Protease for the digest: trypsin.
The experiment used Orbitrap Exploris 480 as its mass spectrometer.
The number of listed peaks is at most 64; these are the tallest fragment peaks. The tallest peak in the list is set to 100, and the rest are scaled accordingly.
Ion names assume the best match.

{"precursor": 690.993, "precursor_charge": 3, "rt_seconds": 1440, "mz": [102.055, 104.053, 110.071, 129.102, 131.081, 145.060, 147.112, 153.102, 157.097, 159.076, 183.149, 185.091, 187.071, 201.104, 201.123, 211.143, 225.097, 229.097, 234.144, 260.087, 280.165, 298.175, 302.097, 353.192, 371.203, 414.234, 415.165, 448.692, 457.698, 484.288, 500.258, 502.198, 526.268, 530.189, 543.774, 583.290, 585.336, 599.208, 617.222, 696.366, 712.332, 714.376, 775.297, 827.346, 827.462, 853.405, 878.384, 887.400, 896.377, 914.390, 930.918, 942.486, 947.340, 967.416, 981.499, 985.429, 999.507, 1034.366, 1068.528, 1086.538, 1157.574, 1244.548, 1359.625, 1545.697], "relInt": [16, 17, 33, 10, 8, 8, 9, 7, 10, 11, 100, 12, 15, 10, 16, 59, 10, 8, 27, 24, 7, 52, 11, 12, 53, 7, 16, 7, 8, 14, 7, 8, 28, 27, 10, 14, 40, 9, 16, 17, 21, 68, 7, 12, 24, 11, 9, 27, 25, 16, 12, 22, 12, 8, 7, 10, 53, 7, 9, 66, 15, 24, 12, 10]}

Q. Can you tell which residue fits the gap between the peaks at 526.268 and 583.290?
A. The gap comes to 57.022. The residue that fits is glycine (G), residue mass 57.021.

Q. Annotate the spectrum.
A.
* 183.149 = a2
* 714.376 = y6
* 1086.538 = y10
* 211.143 = b2
* 371.203 = y3
* 999.507 = y9
* 298.175 = b3
* 585.336 = y5
* 110.071 = imm(H)
* 526.268 = b5
* 530.189 = int(PMGED)
* 887.400 = y17++
* 234.144 = y2
* 896.377 = b9-H2O
* 260.087 = int(SGD)
* 827.462 = y7
* 942.486 = y8
* 712.332 = b7
* 696.366 = y6-H2O
* 104.053 = imm(M)
* 415.165 = int(PMGE)
* 617.222 = int(PMGEDS)
* 102.055 = imm(E)
* 201.123 = int(LS)
* 914.390 = b9
* 1157.574 = y11
* 187.071 = int(GE)
* 484.288 = y4
* 583.290 = b6
* 353.192 = y3-H2O
* 185.091 = int(SP)
* 930.918 = y18++
* 1359.625 = y13
* 302.097 = int(GED)
* 159.076 = int(SA)
* 225.097 = int(HS)
* 1545.697 = y15
* 985.429 = b10
* 543.774 = y10++
* 129.102 = y1-H2O
* 157.097 = int(SP-CO)
* 1068.528 = y10-H2O
* 147.112 = y1
* 145.060 = int(SG)
* 967.416 = b10-H2O
* 131.081 = int(SA-CO)
* 414.234 = y7++
* 981.499 = y9-H2O
* 280.165 = b3-H2O
* 500.258 = y9++

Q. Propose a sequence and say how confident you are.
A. {"PLSPMGEDSASGDIETLHSK": "almost certain"}

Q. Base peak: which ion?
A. m/z 183.149 is a2: the first 2 residues (PL), charge 1+, minus CO.

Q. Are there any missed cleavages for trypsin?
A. There are none.